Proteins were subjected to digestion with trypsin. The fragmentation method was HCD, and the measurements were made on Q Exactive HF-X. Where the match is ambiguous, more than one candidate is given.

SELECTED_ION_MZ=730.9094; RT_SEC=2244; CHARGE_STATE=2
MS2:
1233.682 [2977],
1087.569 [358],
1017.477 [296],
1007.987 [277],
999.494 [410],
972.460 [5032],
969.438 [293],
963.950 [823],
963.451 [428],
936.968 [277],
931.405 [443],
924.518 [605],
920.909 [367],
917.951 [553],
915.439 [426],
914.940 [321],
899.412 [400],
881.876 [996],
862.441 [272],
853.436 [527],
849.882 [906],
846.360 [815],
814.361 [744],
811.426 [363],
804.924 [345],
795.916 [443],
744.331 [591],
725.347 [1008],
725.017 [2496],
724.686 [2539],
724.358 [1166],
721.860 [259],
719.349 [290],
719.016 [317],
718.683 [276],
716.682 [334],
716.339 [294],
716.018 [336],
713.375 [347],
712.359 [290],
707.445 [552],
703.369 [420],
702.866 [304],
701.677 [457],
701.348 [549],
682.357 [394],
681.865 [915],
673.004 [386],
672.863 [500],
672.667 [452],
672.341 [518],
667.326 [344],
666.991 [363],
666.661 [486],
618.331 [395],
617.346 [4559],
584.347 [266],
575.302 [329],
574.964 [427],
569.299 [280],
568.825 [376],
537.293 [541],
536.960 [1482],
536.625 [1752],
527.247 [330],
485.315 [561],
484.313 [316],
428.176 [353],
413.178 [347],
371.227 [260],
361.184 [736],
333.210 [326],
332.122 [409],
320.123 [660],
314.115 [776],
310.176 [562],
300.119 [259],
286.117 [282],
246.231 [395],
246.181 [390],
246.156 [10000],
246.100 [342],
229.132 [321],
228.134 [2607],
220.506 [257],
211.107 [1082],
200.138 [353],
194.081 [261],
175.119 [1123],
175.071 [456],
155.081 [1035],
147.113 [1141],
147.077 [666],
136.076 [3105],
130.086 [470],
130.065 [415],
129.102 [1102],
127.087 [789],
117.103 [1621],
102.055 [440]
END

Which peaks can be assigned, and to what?
147.113 = y1 +K; 310.176 = y2 +Y; 707.445 = y6; 1233.682 = y11; 617.346 = y11^2+; 228.134 = b2 +VQ; 527.247 = b5 +PSD; 129.102 = y1-H2O; 130.086 = y1-NH3; 672.863 = y12-NH3^2+; 211.107 = b2-NH3; 200.138 = a2; 300.119 = int. PSD; 428.176 = int. QPSD; 136.076 = immonium Y

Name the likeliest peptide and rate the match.
VQPSDQVGKVIYK
Probability: 0.99

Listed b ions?
b2 and b5.